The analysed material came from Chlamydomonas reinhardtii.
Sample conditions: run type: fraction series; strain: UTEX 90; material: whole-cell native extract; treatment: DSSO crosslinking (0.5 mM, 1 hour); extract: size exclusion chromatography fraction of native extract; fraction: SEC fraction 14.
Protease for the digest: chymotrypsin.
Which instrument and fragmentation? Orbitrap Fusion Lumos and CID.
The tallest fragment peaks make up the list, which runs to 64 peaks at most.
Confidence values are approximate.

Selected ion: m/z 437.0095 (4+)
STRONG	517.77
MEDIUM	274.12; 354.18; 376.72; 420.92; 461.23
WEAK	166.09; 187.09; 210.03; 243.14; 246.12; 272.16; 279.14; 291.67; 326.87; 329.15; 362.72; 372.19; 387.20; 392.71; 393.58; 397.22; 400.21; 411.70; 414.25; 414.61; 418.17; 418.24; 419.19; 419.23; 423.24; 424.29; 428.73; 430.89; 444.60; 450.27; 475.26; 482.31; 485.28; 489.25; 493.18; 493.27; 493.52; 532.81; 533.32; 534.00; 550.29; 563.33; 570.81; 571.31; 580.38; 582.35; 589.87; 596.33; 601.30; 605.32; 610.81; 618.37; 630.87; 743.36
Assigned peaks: b5^2+ = 243.14, b6^2+ = 291.67, y4 = 397.22, b4 = 414.25, y12^3+ = 420.92, y13^3+ = 444.60, b13^3+ = 450.27, b5 = 485.28, y10^2+ = 532.81, precursor^3+ = 582.35, b12^2+ = 618.37, y12^2+ = 630.87
Candidate sequences:
- RTGVAPVLRGVEIGLAH (0.90)
Error: -1.1 ppm; Matched intensity: 14%; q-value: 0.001; Protein: Photosystem I reaction center subunit XI, chloroplastic (CHLRE_12g486300v5, A8IL32); Protein positions: 76-92